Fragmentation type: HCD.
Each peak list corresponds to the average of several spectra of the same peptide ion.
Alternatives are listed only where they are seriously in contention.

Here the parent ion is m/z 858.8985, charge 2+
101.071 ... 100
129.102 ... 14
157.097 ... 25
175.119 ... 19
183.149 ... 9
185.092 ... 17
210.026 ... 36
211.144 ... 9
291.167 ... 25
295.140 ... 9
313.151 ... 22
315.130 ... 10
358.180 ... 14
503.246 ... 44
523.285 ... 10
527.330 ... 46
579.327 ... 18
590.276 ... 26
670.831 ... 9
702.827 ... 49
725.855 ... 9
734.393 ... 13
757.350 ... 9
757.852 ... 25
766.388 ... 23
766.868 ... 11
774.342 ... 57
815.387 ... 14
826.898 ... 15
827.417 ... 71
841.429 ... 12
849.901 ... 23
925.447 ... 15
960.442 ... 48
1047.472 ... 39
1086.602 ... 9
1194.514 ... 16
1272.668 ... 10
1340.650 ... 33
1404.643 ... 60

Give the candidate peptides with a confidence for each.
SPQPLM(+15.99)SPAW(+15.99)SPDGSK
Match confidence: confident, 98%
Also possible: none in contention

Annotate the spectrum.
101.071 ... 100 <Q immonium>
129.102 ... 14 <y1-H2O+>
157.097 ... 25 <a2+>
175.119 ... 19 <unknown>
183.149 ... 9 <internal PL-CO>
185.092 ... 17 <b2+>
210.026 ... 36 <unknown>
211.144 ... 9 <internal PL>
291.167 ... 25 <y3+>
295.140 ... 9 <b3-H2O+>
313.151 ... 22 <b3+>
315.130 ... 10 <unknown>
358.180 ... 14 <internal PLM(+15.99)>
503.246 ... 44 <y5+>
523.285 ... 10 <b5+>
527.330 ... 46 <unknown>
579.327 ... 18 <unknown>
590.276 ... 26 <y6+>
670.831 ... 9 <y13-CH4SO++>
702.827 ... 49 <y13++>
725.855 ... 9 <unknown>
734.393 ... 13 <unknown>
757.350 ... 9 <b7+>
757.852 ... 25 <y14-H2O++>
766.388 ... 23 <unknown>
766.868 ... 11 <y14++>
774.342 ... 57 <y7-H2O+>
815.387 ... 14 <y15++>
826.898 ... 15 <precursor-CH4SO++>
827.417 ... 71 <unknown>
841.429 ... 12 <unknown>
849.901 ... 23 <precursor-H2O++>
925.447 ... 15 <b9+>
960.442 ... 48 <y9+>
1047.472 ... 39 <y10+>
1086.602 ... 9 <unknown>
1194.514 ... 16 <y11+>
1272.668 ... 10 <unknown>
1340.650 ... 33 <y13-CH4SO+>
1404.643 ... 60 <y13+>

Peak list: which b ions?
b2, b3, b5, b7 and b9.